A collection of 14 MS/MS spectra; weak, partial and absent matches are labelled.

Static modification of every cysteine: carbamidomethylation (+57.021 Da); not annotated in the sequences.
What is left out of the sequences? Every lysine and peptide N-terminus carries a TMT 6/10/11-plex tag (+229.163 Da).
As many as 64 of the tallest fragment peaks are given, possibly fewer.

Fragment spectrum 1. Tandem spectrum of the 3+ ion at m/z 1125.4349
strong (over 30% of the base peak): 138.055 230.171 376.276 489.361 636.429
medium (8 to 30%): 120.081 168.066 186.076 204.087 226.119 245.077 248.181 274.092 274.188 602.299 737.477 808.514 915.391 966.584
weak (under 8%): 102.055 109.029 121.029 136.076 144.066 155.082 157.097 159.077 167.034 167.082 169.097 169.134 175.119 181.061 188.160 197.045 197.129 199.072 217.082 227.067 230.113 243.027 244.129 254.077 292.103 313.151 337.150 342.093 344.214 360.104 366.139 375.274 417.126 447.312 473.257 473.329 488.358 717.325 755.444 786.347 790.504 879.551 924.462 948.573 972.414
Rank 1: unidentified

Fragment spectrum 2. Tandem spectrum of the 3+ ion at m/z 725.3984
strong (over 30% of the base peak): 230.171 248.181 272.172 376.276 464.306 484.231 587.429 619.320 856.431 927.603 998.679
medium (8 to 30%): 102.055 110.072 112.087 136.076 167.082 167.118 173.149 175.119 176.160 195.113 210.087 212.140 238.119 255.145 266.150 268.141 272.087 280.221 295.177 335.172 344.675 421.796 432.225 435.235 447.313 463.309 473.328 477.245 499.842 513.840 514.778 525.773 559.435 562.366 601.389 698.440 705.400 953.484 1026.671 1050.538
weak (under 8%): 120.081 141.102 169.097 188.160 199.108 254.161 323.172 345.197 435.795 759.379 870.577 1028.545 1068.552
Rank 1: KPSVGVPPPAS(+79.97)PSYPR
Probability correct: 0.99
Identified fragments:
- 175.119: y1
- 272.172: y2
- 435.235: y3
- 619.320: y5
- 587.429: b1
- 870.577: b4
- 435.795: b4^2
- 927.603: b5
- 464.306: b5^2
- 1026.671: b6
- 513.840: b6^2
- 562.366: b7^2
- 254.161: y2-18
- 255.145: y2-17
- 344.675: y6-98^2
- 759.379: y7-98
- 856.431: y8-98
- 953.484: y9-98
- 477.245: y9-98^2
- 1050.538: y10-98
- 525.773: y10-98^2
- 559.435: a1
- 998.679: a6
- 141.102: PA-28 internal
- 167.118: PP-28 internal
- 169.097: PA internal
- 195.113: PP internal
- 266.150: PPA internal
- 112.087: imm R-17
- 136.076: imm Y
- 230.171: whole tag

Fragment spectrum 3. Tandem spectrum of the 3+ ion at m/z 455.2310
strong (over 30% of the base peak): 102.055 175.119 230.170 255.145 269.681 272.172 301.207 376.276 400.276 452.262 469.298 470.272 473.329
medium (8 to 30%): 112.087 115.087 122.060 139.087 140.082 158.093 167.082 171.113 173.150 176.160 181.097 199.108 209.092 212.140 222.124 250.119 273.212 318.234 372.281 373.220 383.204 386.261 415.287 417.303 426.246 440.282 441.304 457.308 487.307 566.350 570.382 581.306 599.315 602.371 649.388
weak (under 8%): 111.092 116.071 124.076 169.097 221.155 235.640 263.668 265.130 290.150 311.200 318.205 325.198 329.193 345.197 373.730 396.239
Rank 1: AVS(+79.97)PTEPTPR
Probability correct: 0.75
Also possible: AVSPT(+79.97)EPTPR, probability 0.20
Too few site-determining ions to place the modification firmly.
Identified fragments, taking the likeliest candidate:
- 175.119: y1
- 272.172: y2
- 373.220: y3
- 470.272: y4
- 235.640: y4^2
- 599.315: y5
- 301.207: b1
- 400.276: b2
- 158.093: y1-17
- 255.145: y2-17
- 452.262: y4-18
- 581.306: y5-18
- 469.298: b3-98
- 566.350: b4-98
- 273.212: a1
- 372.281: a2
- 102.055: imm E
- 112.087: imm R-17
- 230.170: whole tag

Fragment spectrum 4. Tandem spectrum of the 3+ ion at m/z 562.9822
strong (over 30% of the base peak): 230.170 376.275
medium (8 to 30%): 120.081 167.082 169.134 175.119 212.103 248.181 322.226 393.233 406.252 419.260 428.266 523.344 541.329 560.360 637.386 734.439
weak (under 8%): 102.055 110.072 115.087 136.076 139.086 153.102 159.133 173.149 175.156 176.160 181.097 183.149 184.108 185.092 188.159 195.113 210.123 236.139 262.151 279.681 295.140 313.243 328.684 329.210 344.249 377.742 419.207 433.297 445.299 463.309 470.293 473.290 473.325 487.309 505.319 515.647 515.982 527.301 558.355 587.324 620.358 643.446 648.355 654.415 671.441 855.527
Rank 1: RTAIT(+79.97)TPNFK
Probability correct: 0.60
Also possible: RTAITT(+79.97)PNFK, probability 0.40
Too few site-determining ions to place the modification firmly.
Identified fragments, taking the likeliest candidate:
- 376.275: y1
- 523.344: y2
- 637.386: y3
- 734.439: y4
- 558.355: b3
- 279.681: b3^2
- 671.441: b4
- 620.358: y3-17
- 470.293: b2-17
- 541.329: b3-17
- 654.415: b4-17
- 377.742: b5-98^2
- 855.527: b6-98
- 428.266: b6-98^2
- 643.446: a4
- 184.108: PN-28 internal
- 212.103: PN internal
- 120.081: imm F
- 230.170: whole tag

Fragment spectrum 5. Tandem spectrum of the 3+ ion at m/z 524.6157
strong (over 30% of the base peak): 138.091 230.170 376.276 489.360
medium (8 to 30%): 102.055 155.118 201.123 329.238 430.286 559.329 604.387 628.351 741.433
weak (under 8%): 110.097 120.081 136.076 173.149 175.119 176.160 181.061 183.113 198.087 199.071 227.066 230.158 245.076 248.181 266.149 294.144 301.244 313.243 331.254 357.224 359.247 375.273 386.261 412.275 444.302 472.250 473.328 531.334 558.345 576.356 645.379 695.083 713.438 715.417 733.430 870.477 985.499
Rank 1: VTES(+79.97)IEDIK
Probability correct: 0.99
Identified fragments:
- 376.276: y1
- 489.360: y2
- 604.387: y3
- 733.430: y4
- 329.238: b1
- 430.286: b2
- 559.329: b3
- 359.247: y1-17
- 715.417: y4-18
- 412.275: b2-18
- 628.351: b4-98
- 741.433: b5-98
- 870.477: b6-98
- 985.499: b7-98
- 301.244: a1
- 531.334: a3
- 227.066: ED-18 internal
- 245.076: ED internal
- 102.055: imm E
- 230.170: whole tag

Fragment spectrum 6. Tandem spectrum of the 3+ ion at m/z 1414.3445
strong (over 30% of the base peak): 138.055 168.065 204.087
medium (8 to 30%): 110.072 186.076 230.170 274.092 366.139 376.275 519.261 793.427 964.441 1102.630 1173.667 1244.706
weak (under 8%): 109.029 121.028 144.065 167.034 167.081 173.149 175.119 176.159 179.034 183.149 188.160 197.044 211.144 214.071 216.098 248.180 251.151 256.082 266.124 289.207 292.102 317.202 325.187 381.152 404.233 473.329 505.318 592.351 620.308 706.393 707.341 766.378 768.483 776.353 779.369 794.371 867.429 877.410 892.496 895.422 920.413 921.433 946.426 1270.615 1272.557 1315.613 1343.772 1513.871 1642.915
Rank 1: none found

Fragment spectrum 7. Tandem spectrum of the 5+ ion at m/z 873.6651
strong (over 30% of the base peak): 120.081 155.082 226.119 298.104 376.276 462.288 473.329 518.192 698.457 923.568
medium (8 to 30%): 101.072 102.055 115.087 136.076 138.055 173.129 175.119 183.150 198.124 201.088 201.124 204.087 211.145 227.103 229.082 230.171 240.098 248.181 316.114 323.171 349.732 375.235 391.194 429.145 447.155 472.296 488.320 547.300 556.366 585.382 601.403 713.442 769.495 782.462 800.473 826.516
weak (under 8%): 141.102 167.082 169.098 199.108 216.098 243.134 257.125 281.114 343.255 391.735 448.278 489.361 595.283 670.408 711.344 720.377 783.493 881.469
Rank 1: unassigned

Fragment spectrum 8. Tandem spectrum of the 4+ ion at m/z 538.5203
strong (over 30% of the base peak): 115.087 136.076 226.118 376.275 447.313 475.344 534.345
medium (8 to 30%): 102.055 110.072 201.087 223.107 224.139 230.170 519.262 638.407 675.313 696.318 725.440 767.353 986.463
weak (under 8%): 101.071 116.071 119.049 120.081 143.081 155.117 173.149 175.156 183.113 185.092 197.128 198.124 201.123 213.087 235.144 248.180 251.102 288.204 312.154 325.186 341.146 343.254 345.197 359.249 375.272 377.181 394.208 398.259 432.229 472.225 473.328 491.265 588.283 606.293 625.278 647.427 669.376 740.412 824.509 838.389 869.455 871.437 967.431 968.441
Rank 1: DSSSS(+79.97)LTDPQVSYVK
Probability correct: 0.75
Also possible: DSSSSLT(+79.97)DPQVSYVK, probability 0.15; DSSS(+79.97)SLTDPQVSYVK, probability 0.10
Too few site-determining ions to place the modification firmly.
Identified fragments, taking the likeliest candidate:
- 376.275: y1
- 475.344: y2
- 638.407: y3
- 725.440: y4
- 824.509: y5
- 345.197: b1
- 432.229: b2
- 519.262: b3
- 606.293: b4
- 359.249: y1-17
- 588.283: b4-18
- 675.313: b5-98
- 491.265: a3
- 325.186: PQV internal
- 341.146: DPQ internal
- 101.071: imm Q
- 136.076: imm Y
- 230.170: whole tag

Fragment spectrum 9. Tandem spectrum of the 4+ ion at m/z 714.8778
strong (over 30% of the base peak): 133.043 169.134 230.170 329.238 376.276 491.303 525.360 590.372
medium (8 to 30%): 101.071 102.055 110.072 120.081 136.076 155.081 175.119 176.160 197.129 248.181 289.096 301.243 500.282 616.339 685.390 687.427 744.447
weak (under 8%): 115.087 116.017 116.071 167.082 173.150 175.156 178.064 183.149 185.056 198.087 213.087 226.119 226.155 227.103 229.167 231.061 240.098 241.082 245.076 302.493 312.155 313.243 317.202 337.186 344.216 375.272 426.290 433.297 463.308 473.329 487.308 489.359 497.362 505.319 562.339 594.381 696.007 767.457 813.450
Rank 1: VPVCQPLKEEDDDEGPVDK
Probability correct: 0.99
Identified fragments:
- 376.276: y1
- 491.303: y2
- 590.372: y3
- 687.427: y4
- 344.216: y4^2
- 744.447: y5
- 329.238: b1
- 426.290: b2
- 525.360: b3
- 685.390: b4
- 813.450: b5
- 301.243: a1
- 497.362: a3
- 155.081: GP internal
- 169.134: PV-28 internal
- 197.129: PV internal
- 226.119: QP internal
- 231.061: DD internal
- 245.076: ED internal
- 289.096: CQ internal
- 312.155: PVD internal
- 487.308: KE internal
- 101.071: imm Q
- 102.055: imm E
- 133.043: imm C(cam)
- 230.170: whole tag

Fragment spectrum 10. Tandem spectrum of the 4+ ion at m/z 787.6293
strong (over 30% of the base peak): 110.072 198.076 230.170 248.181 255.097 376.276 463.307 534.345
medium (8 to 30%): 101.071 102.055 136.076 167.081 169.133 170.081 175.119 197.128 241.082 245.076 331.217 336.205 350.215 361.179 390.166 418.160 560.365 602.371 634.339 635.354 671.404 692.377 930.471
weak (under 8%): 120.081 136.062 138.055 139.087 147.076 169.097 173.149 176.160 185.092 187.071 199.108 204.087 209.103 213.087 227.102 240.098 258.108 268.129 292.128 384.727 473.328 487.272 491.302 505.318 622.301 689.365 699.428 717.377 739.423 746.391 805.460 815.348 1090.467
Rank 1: unassigned

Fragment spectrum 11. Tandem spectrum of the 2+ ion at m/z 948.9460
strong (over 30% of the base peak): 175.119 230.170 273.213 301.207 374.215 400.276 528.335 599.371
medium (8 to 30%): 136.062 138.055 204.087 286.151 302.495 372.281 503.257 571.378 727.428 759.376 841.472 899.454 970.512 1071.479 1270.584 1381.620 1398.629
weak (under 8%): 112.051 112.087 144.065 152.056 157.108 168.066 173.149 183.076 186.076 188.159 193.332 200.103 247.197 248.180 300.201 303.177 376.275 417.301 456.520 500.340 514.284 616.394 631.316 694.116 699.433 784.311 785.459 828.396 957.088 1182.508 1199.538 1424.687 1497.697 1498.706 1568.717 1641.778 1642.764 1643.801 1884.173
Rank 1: AVQAQGGES(+79.97)QQEAQR selected as M+1
Probability correct: 0.99
Identified fragments:
- 175.119: y1
- 303.177: y2
- 374.215: y3
- 503.257: y4
- 631.316: y5
- 759.376: y6
- 301.207: b1
- 400.276: b2
- 528.335: b3
- 599.371: b4
- 727.428: b5
- 841.472: b7
- 970.512: b8
- 157.108: y1-18
- 286.151: y2-17
- 828.396: y7-98
- 1071.479: y10-98
- 1199.538: y11-98
- 1270.584: y12-98
- 1398.629: y13-98
- 1497.697: y14-98
- 1424.687: b12-98
- 273.213: a1
- 372.281: a2
- 500.340: a3
- 571.378: a4
- 699.433: a5
- 899.454: p-98^2
- 200.103: QA internal
- 112.087: imm R-17
- 230.170: whole tag
- 1498.706: y14-98 iso1

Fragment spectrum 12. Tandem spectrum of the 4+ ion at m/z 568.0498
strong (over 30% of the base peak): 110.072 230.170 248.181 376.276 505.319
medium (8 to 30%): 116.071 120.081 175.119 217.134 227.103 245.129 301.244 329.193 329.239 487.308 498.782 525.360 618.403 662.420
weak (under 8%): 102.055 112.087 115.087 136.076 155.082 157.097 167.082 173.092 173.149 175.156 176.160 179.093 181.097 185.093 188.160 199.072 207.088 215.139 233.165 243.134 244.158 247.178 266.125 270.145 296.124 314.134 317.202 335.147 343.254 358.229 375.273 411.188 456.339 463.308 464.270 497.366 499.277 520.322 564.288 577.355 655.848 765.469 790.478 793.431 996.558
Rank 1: VPVHQHS(+79.97)PSEPFLEK
Probability correct: 0.95
Identified fragments:
- 376.276: y1
- 505.319: y2
- 618.403: y3
- 765.469: y4
- 329.239: b1
- 525.360: b3
- 662.420: b4
- 790.478: b5
- 464.270: b6^2
- 487.308: y2-18
- 244.158: y2-18^2
- 996.558: b7-98
- 498.782: b7-98^2
- 301.244: a1
- 497.366: a3
- 157.097: PS-28 internal
- 167.082: PS-18 internal
- 185.093: PS internal
- 215.139: LE-28 internal
- 217.134: PF-28 internal
- 227.103: EP internal
- 243.134: LE internal
- 245.129: PF internal
- 266.125: HQ internal
- 296.124: PSE-18 internal
- 314.134: PSE internal
- 411.188: PSEP internal
- 102.055: imm E
- 110.072: imm H
- 120.081: imm F
- 230.170: whole tag
- 499.277: b7-98^2 iso1

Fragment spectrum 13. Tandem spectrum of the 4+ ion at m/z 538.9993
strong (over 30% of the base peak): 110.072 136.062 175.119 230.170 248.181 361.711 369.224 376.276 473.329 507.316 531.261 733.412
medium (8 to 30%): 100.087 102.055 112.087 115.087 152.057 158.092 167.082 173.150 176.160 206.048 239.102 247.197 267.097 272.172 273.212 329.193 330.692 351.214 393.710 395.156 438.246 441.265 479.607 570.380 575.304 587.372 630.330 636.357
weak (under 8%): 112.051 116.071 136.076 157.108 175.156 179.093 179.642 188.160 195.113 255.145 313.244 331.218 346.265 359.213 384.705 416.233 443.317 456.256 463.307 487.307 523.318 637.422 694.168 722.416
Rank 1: no peptide assigned

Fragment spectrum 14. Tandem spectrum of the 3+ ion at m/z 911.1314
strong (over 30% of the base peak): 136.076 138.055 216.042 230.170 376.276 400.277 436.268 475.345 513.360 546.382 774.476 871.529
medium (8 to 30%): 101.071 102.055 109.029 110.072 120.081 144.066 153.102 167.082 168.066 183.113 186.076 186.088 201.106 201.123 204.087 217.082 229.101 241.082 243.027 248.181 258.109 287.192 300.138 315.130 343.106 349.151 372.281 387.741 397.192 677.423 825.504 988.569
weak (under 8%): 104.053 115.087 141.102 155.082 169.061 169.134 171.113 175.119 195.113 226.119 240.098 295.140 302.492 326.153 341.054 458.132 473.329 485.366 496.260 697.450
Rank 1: GLLPSQYGQEVYDT(+79.97)PPMAVK
Probability correct: 0.60
Also possible: GLLPSQY(+79.97)GQEVYDTPPMAVK, probability 0.25; GLLPSQYGQEVY(+79.97)DTPPMAVK, probability 0.10
Too few site-determining ions to place the modification firmly.
Identified fragments, taking the likeliest candidate:
- 376.276: y1
- 475.345: y2
- 546.382: y3
- 677.423: y4
- 774.476: y5
- 387.741: y5^2
- 871.529: y6
- 436.268: y6^2
- 287.192: b1
- 400.277: b2
- 513.360: b3
- 697.450: b5
- 825.504: b6
- 988.569: b7
- 372.281: a2
- 485.366: a3
- 171.113: AV internal
- 186.088: GQ internal
- 195.113: PP internal
- 201.106: PM-28 internal
- 229.101: PM internal
- 240.098: QE-18 internal
- 258.109: QE internal
- 300.138: PMA internal
- 315.130: GQE internal
- 326.153: PPM internal
- 349.151: QYG internal
- 397.192: PPMA internal
- 496.260: PPMAV internal
- 101.071: imm Q
- 102.055: imm E
- 104.053: imm M
- 136.076: imm Y
- 230.170: whole tag

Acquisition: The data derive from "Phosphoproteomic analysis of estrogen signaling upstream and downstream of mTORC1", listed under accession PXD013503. Derived from Homo sapiens. The study examines how estrogen signaling in breast cancer cells acts upstream and downstream of mTORC1 by comparing phosphoproteomes of cells treated with estrogen alone or with estrogen plus the mTOR inhibitor rapamycin. The samples were TMT-labelled and pooled, and each run holds all conditions mixed. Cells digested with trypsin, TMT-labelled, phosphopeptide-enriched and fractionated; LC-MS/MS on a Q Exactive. Data acquired on Q Exactive.